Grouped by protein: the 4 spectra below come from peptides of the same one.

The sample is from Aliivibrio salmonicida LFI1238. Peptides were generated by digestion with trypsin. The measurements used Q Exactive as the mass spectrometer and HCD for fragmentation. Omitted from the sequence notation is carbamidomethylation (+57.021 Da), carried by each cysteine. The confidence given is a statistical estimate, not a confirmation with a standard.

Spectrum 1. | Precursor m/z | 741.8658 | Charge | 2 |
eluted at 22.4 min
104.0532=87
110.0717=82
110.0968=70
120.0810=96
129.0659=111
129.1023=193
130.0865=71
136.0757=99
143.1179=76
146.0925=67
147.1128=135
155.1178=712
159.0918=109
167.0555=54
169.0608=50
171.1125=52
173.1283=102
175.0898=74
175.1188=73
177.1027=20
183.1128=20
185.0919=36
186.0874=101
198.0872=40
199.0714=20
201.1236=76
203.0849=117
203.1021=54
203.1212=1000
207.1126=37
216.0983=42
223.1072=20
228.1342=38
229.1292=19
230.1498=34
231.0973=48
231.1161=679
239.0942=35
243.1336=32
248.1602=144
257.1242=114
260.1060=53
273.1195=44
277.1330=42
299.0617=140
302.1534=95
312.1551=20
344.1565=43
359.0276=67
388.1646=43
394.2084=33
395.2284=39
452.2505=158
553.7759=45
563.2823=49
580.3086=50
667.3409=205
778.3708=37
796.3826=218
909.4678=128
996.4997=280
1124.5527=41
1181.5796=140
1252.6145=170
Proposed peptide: VMAGQSLESQGFTK
How sure: almost certain, 99%
Matched peaks: imm(M) at 104.0532, imm(F) at 120.0810, internal AG at 129.0659, y1-H2O at 129.1023, y1-NH3 at 130.0865, y1 at 147.1128, internal SL-CO at 173.1283, internal MA-CO at 175.0898, internal SL-H2O at 183.1128, internal GQ at 186.0874, internal QS-H2O at 198.0872, internal SL at 201.1236, internal MA at 203.0849, a2 at 203.1212, internal QS at 216.0983, y2-H2O at 230.1498, b2 at 231.1161, internal LE at 243.1336, y2 at 248.1602, internal AGQ at 257.1242, internal MAG at 260.1060, internal GQS at 273.1195, b3 at 302.1534, internal AGQS at 344.1565, internal MAGQ at 388.1646, y3 at 395.2284, y4 at 452.2505, y10-H2O++ at 553.7759, y5-NH3 at 563.2823, y5 at 580.3086, y6 at 667.3409, y7-H2O at 778.3708, y7 at 796.3826, y8 at 909.4678, y9 at 996.4997, y10 at 1124.5527, y11 at 1181.5796, y12 at 1252.6145

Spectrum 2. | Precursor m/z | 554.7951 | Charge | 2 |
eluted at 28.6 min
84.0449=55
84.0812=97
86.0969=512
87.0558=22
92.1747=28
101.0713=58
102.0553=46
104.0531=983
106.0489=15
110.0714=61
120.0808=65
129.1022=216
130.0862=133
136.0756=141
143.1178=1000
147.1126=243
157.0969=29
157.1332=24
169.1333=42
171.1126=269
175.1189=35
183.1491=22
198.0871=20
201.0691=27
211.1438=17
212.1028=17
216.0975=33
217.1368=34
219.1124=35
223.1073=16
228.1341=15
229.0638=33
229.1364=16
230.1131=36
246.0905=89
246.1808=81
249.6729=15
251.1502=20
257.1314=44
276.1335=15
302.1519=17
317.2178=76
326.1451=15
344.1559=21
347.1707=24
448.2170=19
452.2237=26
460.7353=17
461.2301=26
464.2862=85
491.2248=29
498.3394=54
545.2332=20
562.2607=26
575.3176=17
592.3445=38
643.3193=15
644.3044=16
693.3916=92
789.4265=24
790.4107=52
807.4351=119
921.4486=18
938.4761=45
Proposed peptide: GLMNTQFAVK
How sure: almost certain, 99%
Matched peaks: imm(Q-NH3) at 84.0449, imm(K-NH3) at 84.0812, imm(L/I) at 86.0969, imm(N) at 87.0558, imm(Q) at 101.0713, imm(M) at 104.0531, imm(F) at 120.0808, y1-H2O at 129.1022, y1-NH3 at 130.0862, a2 at 143.1178, y1 at 147.1126, b2 at 171.1126, internal NT-H2O at 198.0871, internal TQ-H2O at 212.1028, internal NT at 216.0975, internal FA at 219.1124, internal TQ at 230.1131, internal MN at 246.0905, y2 at 246.1808, internal QF at 276.1335, b3 at 302.1519, y3 at 317.2178, internal NTQ-H2O at 326.1451, internal NTQ at 344.1559, internal QFA at 347.1707, internal TQFA at 448.2170, y8-H2O++ at 460.7353, y8-NH3++ at 461.2301, y4 at 464.2862, internal NTQF at 491.2248, y5-NH3 at 575.3176, y5 at 592.3445, y6 at 693.3916, y7-H2O at 789.4265, y7-NH3 at 790.4107, y7 at 807.4351, y8-NH3 at 921.4486, y8 at 938.4761

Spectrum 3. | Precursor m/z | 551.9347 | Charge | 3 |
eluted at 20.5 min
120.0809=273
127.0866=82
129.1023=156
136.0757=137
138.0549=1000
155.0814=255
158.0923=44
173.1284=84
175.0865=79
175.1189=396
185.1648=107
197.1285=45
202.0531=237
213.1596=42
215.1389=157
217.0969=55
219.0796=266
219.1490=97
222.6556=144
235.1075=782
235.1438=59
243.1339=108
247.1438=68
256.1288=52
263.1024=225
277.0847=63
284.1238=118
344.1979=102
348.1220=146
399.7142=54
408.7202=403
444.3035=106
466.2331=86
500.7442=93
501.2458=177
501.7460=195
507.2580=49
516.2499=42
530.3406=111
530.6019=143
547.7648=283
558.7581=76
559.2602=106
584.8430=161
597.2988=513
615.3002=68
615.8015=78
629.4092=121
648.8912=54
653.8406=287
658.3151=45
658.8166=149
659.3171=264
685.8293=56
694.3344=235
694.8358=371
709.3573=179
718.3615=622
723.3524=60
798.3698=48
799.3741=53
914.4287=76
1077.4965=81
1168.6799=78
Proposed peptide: AM[Oxidation]EIVYDEQDLRR
How sure: almost certain, 99%
Matched peaks: imm(Y) at 136.0757, b2-CH4SO at 155.0814, y1-NH3 at 158.0923, y1 at 175.1189, b2 at 219.0796, y3++ at 222.6556, b3-CH4SO at 284.1238, y5++ at 344.1979, b3 at 348.1220, y6-H2O++ at 399.7142, y6++ at 408.7202, y3 at 444.3035, y7++ at 466.2331, precursor-CH4SO+++ at 530.6019, y8++ at 547.7648, y9++ at 597.2988, y10++ at 653.8406, y11-H2O++ at 709.3573, y11++ at 718.3615, y7-NH3 at 914.4287, y8-NH3 at 1077.4965

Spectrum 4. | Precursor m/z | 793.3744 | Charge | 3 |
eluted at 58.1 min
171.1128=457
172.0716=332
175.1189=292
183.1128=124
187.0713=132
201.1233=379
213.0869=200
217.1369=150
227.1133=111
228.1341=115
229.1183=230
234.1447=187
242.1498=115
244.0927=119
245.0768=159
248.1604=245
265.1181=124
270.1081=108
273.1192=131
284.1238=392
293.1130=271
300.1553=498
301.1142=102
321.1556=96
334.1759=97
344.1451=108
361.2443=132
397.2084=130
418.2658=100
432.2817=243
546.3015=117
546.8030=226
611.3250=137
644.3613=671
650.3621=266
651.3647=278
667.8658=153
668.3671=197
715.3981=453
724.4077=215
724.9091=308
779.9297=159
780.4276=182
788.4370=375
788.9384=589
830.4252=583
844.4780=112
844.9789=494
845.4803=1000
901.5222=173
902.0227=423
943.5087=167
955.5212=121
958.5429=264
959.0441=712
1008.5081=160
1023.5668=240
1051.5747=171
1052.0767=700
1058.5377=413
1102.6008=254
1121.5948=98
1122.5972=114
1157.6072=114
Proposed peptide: GLEVGADGFDEMVDLDAPDALTK
How sure: almost certain, 99%
Matched peaks: b2 at 171.1128, internal VGA at 228.1341, internal GAD at 244.0927, y2 at 248.1604, internal DAP at 284.1238, b3 at 300.1553, internal GADG at 301.1142, internal DLD at 344.1451, y3 at 361.2443, internal LDAP at 397.2084, y4 at 432.2817, y6 at 644.3613, y7 at 715.3981, y8 at 830.4252, y9 at 943.5087, y10 at 1058.5377, y11 at 1157.6072

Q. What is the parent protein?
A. Carbamoyl phosphate synthase large chain (carB, B6END0).

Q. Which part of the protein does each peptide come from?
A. GLEVGADGFDEMVDLDAPDALTK (401-423), AMEIVYDEQDLRR (723-735), GLMNTQFAVK (823-832), VMAGQSLESQGFTK (867-880).

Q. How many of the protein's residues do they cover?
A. Covered: 60 of 1076 residues = 6%.